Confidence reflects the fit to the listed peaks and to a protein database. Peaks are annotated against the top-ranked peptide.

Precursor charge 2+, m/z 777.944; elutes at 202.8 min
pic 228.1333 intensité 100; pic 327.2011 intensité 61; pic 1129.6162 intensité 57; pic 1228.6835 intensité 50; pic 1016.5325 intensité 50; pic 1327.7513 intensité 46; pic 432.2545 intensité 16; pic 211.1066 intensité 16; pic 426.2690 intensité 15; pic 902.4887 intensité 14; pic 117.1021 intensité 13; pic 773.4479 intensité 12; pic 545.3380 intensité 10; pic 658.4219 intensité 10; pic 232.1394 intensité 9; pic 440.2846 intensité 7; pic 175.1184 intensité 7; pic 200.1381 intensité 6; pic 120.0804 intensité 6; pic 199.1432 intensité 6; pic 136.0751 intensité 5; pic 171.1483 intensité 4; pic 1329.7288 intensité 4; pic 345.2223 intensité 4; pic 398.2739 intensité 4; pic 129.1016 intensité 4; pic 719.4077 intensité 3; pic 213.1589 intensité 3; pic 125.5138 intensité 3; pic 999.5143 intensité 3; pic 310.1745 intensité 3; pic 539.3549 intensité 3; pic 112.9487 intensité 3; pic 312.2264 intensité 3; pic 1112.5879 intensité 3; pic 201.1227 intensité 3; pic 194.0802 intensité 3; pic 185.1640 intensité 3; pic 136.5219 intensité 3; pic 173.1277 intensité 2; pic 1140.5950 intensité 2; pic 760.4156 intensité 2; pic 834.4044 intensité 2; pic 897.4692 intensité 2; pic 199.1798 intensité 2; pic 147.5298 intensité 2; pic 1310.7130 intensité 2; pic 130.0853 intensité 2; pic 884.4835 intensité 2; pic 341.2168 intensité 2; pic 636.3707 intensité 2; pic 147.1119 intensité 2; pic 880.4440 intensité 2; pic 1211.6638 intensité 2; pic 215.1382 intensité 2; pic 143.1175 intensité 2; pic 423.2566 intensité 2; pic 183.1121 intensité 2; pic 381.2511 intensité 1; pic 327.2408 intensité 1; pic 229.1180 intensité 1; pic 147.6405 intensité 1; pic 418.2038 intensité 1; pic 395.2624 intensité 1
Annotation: 175.12 [y1 +R], 232.14 [y2 +G], 345.22 [y3 +L], 432.25 [y4 +S], 545.34 [y5 +L], 658.42 [y6 +I], 773.45 [y7 +D], 902.49 [y8 +E], 1016.53 [y9 +N], 1129.62 [y10 +L], 1228.68 [y11 +V], 1327.75 [y12 +V], 228.13 [b2 +VQ], 327.20 [b3 +V], 426.27 [b4 +V], 539.35 [b5 +L], 897.47 [b8 +NED], 884.48 [y8-H2O], 999.51 [y9-NH3], 1112.59 [y10-NH3], 1211.66 [y11-NH3], 719.41 [y13-H2O(2+)], 211.11 [b2-NH3], 310.17 [b3-NH3], 636.37 [b6-NH3], 880.44 [b8-NH3], 200.14 [a2], 398.27 [a4], 171.15 [int(VV-CO)], 173.13 [int(LS-CO)], 183.11 [int(LS-H2O)], 185.16 [int(VL-CO)], 199.14 [int(VV)], 201.12 [int(LS)], 213.16 [int(VL)], 229.12 [int(DI)], 312.23 [int(VVL)], 440.28 [int(QVVL)]
Proposed peptide: VQVVLNEDILSLGR
ID confidence: confident, 99%
Mods: none | Stretches of unproven order: V1-Q2

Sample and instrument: Experimental condition: organism: Synechococcus; treatment: cyanophage infection. Digestion was done with trypsin. Recorded with HCD fragmentation (instrument: Q Exactive).